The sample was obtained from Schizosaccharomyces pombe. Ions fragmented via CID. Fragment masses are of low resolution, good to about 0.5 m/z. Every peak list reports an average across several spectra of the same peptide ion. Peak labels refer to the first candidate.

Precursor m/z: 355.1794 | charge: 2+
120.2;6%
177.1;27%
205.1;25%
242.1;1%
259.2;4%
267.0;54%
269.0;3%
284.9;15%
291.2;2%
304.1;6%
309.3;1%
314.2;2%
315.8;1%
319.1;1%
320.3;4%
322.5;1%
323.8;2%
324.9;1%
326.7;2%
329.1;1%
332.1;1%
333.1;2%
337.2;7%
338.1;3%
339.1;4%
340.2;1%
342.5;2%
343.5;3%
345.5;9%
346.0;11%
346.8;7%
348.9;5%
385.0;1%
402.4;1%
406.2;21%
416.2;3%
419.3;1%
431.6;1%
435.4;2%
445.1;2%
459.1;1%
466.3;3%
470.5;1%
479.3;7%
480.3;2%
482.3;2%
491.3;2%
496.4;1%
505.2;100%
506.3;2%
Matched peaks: y5 505.2, a2 177.1, b2 205.1, y4 406.2, precursor-H2O 2+ 346.0, b3 304.1, immonium F 120.2
Putative peptide: GFVDSGK, probability 0.98
Mods: none | Theoretical neutral mass: 708.3443 Da | From protein: Pyridoxal reductase (plr1, O14295) | Protein positions: 140-146